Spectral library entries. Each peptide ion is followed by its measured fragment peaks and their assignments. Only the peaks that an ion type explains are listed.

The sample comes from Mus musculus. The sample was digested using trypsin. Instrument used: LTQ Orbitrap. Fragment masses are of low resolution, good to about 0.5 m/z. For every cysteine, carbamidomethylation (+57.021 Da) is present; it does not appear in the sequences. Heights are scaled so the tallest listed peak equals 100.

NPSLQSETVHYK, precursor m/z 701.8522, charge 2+
281.2/12 (b3-H2O),
310.2/8 (y2),
394.3/6 (b4-H2O),
447.4/15 (y3),
487.3/6 (y8-H2O++),
523.2/6 (b5-NH3),
546.3/7 (y4),
552.9/6 (y9++),
587.4/12 (y10-H2O++),
596.5/31 (y10++),
629.5/6 (y5-H2O),
645.0/51 (y11++),
647.3/15 (y5),
693.1/100 (prec-H2O++),
776.5/9 (y6),
863.5/41 (y7),
864.6/6 (y7 13C),
938.5/6 (b9-H2O),
973.5/9 (y8-H2O),
974.4/15 (y8-NH3),
991.5/35 (y8),
992.7/8 (y8 13C),
1093.5/20 (b10),
1104.5/28 (y9),
1105.6/9 (y9 13C),
1191.5/8 (y10),
1256.6/7 (b11)
Estimated confidence: 0.99